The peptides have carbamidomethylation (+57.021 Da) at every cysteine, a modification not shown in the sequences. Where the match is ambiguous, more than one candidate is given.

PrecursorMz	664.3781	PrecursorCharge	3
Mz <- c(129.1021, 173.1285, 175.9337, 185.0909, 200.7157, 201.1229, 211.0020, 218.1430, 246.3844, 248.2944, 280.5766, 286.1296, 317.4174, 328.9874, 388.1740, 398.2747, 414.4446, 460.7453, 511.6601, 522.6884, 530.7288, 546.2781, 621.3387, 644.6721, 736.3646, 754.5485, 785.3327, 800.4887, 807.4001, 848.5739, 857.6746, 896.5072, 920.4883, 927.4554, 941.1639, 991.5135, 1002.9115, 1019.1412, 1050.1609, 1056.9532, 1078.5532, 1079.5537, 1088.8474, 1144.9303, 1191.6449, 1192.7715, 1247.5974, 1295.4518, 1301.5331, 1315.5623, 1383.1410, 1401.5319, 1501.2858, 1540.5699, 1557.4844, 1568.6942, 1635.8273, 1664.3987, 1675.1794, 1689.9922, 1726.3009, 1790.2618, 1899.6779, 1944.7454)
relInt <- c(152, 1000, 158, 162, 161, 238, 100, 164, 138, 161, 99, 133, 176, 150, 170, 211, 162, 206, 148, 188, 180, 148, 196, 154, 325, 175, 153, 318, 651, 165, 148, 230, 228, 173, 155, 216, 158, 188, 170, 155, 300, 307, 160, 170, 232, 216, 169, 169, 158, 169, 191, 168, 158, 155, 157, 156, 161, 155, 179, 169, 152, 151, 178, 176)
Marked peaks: y1-H2O at 129.1021 | a2 at 173.1285 | b2 at 201.1229 | internal LGKV at 398.2747 | y8²⁺ at 460.7453 | y5 at 621.3387 | y6 at 736.3646 | b8 at 800.4887 | y7 at 807.4001 | y8 at 920.4883 | y9 at 991.5135 | y10 at 1078.5532 | y10 iso1 at 1079.5537 | y11 at 1191.6449
Proposed sequence: SLTTLGKVISALADMQSKK
Match confidence: 0.90
Modifications: none
Chemical formula: C86H155N23O28S
Intensity explained: 36%
Bond coverage: 8 of 18
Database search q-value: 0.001
Protein match: Kinesin-like protein KIF1C (KIF1C, O43896)
Measured neutral mass: 1990.112 Da
Order taken from the database: S1-L2, T3-V8, M15-K19

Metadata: Sample source (organism): Homo sapiens. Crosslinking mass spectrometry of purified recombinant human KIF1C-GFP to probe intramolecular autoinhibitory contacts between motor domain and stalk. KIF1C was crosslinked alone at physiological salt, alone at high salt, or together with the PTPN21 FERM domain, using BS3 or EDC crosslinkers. Sample details: material: purified recombinant KIF1C-GFP; treatment: none (KIF1C alone); salt: 150 mM NaCl. Proteins were proteolysed with trypsin. Data acquired on Orbitrap Fusion.